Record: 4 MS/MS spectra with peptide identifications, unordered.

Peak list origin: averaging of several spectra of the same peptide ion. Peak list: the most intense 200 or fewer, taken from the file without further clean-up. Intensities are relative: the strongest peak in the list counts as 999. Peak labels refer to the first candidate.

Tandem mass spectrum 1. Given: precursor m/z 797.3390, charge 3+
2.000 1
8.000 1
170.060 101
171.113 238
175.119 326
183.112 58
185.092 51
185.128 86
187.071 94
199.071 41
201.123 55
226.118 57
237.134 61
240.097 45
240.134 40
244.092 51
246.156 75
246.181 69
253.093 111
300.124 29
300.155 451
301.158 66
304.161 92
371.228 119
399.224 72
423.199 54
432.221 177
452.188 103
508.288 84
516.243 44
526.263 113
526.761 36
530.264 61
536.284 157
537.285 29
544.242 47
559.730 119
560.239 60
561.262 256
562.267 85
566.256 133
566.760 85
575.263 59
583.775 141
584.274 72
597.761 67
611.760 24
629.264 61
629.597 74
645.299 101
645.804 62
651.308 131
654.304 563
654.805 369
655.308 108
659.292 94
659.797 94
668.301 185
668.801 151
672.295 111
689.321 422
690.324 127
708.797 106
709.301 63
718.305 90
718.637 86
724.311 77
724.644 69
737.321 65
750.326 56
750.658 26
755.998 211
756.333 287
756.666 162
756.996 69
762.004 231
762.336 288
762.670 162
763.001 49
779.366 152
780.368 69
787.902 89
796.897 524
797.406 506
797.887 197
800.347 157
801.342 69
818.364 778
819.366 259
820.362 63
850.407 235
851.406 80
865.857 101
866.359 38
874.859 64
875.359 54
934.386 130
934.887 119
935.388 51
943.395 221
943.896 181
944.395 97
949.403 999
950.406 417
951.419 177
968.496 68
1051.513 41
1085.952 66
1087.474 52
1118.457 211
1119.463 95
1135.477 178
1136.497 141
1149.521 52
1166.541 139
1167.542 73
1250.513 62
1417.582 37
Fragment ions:
y1 175.12
y2 304.16
y3 432.22
y4 561.26
y5 689.32
y6 818.36
y7 949.40
y8 1135.48
y9 1250.51
b2 171.11
b3 300.16
b4 399.22
b5 536.28
b6 651.31
b8 779.37
b9 850.41
y5-NH3 672.30
y6-H2O 800.35
y8-NH3 1118.46
y8-NH3++ 559.73
a4 371.23
a5 508.29
internal GE 187.07
internal VH 237.13
internal DGA 244.09
internal HD 253.09
internal GEVH 423.20
b3 iso1 301.16
b5 iso1 537.29
y8-NH3++ iso1 560.24
y4 iso1 562.27
y5 iso1 690.32
b8 iso1 780.37
y6-H2O iso1 801.34
y6 iso1 819.37
y6 iso2 820.36
b9 iso1 851.41
y7 iso1 950.41
y7 iso2 951.42
y8-NH3 iso1 1119.46
y8 iso1 1136.50
Sequences that fit:
- IGEVHDGAAT[+42.0106]M[+15.9949]DWMEQEQER (confidence 99%)
Calculated monoisotopic mass: 2388.9951 Da

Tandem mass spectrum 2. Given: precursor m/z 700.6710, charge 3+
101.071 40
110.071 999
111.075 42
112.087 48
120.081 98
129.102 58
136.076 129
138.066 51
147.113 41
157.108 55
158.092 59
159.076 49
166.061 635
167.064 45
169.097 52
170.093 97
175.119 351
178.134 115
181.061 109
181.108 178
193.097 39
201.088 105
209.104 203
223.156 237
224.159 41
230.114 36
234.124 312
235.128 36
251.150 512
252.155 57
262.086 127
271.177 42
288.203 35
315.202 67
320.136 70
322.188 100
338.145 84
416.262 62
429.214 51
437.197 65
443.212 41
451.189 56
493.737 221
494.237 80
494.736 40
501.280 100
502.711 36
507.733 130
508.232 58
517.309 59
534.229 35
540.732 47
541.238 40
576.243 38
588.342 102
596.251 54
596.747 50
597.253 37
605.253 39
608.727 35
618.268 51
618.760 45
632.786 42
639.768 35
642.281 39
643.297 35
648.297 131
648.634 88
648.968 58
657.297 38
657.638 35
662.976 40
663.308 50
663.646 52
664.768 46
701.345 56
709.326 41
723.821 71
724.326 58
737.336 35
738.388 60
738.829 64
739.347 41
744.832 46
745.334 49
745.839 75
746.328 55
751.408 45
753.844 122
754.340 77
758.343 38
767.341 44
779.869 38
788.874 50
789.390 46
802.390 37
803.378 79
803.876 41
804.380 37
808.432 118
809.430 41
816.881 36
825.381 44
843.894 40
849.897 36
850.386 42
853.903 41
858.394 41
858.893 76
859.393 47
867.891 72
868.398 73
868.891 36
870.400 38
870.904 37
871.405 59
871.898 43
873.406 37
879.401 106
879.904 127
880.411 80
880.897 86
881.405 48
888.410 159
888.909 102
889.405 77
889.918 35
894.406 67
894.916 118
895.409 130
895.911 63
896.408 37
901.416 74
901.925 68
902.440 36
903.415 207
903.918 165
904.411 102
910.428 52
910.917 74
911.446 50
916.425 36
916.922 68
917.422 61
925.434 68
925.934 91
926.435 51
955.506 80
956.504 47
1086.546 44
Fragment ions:
y1 175.12
y2 288.20
y3 416.26
y4 517.31
y5 588.34
y6 751.41
y7 808.43
y8 955.51
y9 1086.55
y16++ 925.43
y17+++ 662.98
b2 251.15
b3 322.19
b8++ 443.21
b9++ 507.73
y1-H2O 157.11
y1-NH3 158.09
y2-NH3 271.18
y11-NH3++ 643.30
y15-H2O++ 880.90
y16-H2O++ 916.43
y16-NH3++ 916.92
a2 223.16
immonium Q 101.07
immonium H 110.07
immonium R-NH3 112.09
immonium F 120.08
immonium Y 136.08
immonium H iso1 111.08
a2 iso1 224.16
b2 iso1 252.16
b9++ iso1 508.23
y17+++ iso1 663.31
y17+++ iso2 663.65
y7 iso1 809.43
y15-H2O++ iso1 881.41
y16-NH3++ iso1 917.42
y16++ iso1 925.93
y16++ iso2 926.44
y8 iso1 956.50
Sequences that fit:
- IHAEVPLSEMFGYATQLR, carrying a potassium ion in place of a proton (+37.956 Da) at an undetermined site (confidence 99%)

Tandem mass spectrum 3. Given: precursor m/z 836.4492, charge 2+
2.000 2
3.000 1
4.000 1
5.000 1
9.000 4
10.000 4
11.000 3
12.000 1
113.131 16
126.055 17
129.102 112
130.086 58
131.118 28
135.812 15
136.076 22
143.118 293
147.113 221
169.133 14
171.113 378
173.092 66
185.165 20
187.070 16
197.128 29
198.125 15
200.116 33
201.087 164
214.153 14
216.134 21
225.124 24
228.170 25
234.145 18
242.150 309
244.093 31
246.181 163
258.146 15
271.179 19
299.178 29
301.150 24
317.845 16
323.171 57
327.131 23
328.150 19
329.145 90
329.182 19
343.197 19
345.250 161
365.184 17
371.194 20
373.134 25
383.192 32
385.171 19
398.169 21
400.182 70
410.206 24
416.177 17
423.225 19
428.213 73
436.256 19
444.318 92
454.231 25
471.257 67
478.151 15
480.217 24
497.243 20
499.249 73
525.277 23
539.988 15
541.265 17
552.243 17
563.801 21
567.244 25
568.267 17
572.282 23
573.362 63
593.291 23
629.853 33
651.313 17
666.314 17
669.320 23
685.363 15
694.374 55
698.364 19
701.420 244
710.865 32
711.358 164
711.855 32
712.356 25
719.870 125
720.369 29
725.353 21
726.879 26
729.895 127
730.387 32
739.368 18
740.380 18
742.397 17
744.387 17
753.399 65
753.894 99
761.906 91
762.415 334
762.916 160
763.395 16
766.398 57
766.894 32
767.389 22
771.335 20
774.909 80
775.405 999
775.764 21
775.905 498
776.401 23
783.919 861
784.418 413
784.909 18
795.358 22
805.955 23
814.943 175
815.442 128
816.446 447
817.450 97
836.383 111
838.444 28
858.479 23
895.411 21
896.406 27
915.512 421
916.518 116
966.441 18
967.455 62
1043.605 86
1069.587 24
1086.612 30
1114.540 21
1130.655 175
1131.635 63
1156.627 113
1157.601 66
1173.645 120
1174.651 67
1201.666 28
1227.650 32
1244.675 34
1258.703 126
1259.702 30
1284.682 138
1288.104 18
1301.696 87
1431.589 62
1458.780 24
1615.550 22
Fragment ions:
y1 147.11
y2 246.18
y3 345.25
y4 444.32
y5 573.36
y7 701.42
y8 816.45
y9 915.51
y10 1043.61
y11 1173.65
y12 1244.68
y13 1301.70
b2 171.11
b3 242.15
b4 371.19
b5 428.21
b6 499.25
b16++ 763.40
y1-H2O 129.10
y1-NH3 130.09
y2-H2O 228.17
y11-NH3 1156.63
y12-NH3 1227.65
y13-NH3 1284.68
y15-H2O++ 742.40
b5-H2O 410.21
b8-H2O 739.37
b9-H2O 838.44
b12-H2O++ 541.27
a2 143.12
a3 214.15
a4 343.20
a6 471.26
internal DGA 244.09
internal AEGA 329.15
internal DGAE 373.13
y8 iso1 817.45
y9 iso1 916.52
y11 iso1 1174.65
Sequences that fit:
- AVAEGAS[+43.0058]KVDGAEVVVK (confidence 99%)
Calculated monoisotopic mass: 1670.8839 Da

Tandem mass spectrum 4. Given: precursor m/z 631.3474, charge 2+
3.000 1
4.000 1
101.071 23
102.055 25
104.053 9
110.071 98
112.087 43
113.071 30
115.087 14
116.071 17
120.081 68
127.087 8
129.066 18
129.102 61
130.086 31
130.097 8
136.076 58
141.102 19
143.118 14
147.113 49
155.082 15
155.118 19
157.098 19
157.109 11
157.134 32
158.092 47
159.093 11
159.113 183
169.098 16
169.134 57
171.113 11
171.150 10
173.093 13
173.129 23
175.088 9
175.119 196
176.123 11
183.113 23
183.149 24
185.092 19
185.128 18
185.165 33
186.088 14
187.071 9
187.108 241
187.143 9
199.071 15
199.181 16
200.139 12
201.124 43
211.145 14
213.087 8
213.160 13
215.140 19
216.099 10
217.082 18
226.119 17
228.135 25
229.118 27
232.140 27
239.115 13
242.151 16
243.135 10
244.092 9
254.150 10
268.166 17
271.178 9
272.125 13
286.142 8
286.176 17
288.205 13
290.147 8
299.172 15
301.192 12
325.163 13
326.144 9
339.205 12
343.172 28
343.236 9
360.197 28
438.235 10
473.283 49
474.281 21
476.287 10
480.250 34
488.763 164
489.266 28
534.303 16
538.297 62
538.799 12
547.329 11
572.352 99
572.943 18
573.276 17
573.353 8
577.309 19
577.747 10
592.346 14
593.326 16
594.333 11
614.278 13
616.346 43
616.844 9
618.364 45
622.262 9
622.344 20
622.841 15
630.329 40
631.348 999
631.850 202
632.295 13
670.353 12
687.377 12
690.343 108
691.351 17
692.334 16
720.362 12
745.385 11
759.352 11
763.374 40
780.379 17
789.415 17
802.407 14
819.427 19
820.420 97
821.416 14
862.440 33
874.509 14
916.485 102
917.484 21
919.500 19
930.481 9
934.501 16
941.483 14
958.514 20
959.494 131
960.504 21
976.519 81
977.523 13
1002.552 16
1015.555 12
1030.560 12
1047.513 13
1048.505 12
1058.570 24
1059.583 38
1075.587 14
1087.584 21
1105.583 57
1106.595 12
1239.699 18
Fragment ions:
y1 175.12
y2 232.14
y3 360.20
y4 473.28
y5 572.35
y9 976.52
y9++ 488.76
y10 1075.59
y10++ 538.30
b2 187.11
b3 286.18
b7 690.34
b8 789.42
b10 1030.56
b11 1087.58
y1-H2O 157.11
y1-NH3 158.09
y3-NH3 343.17
y6-NH3 692.33
y7-NH3 763.37
y8-NH3 862.44
y9-H2O 958.51
y9-NH3 959.49
y9-NH3++ 480.25
y10-NH3 1058.57
b2-H2O 169.10
b3-H2O 268.17
a2 159.11
a10 1002.55
a11 1059.58
precursor-H2O++ 622.34
precursor++ 631.35
internal VA-CO 143.12
internal VA 171.11
internal VL-CO 185.17
internal QG 186.09
internal VL 213.16
internal LQ 242.15
internal LQG 299.17
immonium Q 101.07
immonium R-NH3 112.09
y1-NH3 iso1 159.09
y1 iso1 176.12
y4 iso1 474.28
y9++ iso1 489.27
y10++ iso1 538.80
y5 iso1 573.35
precursor-H2O++ iso1 622.84
precursor++ iso1 631.85
b7 iso1 691.35
y9-NH3 iso1 960.50
y9 iso1 977.52
Sequences that fit:
- SVVPVADVLQGR with a sodium ion in place of a proton (+21.982 Da) (unlocalised) (confidence 99%)

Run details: Species of origin: Escherichia coli. Precursors were fragmented using HCD.